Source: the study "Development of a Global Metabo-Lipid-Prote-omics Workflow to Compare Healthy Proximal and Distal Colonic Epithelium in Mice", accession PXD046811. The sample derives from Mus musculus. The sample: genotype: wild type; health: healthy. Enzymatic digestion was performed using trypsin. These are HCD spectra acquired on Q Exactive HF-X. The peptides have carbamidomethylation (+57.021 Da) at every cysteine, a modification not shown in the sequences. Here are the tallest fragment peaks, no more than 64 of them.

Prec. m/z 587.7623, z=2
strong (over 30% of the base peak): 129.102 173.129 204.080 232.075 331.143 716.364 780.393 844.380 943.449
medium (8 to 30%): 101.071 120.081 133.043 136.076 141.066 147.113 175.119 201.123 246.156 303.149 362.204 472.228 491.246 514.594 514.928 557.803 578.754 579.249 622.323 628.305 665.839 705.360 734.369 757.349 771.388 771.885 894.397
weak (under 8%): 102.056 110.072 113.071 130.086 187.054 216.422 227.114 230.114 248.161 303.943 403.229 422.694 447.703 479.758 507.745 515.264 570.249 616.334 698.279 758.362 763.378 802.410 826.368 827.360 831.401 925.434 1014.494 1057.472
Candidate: QPEEEAENTK
Confidence: very likely, 90%
Close rivals: none found
Formula: C47H75N13O22
Precursor mass error: -4.2 ppm
Species: Mus musculus
Precursor neutral mass: 1173.510 Da
Peak assignments: 101.071 is a1+, 102.056 is immonium E, 129.102 is y1-H2O+, 130.086 is y1-NH3+, 147.113 is y1+, 248.161 is y2+, 362.204 is y3+, 491.246 is y4+, 578.754 is precursor-H2O++, 579.249 is precursor-NH3++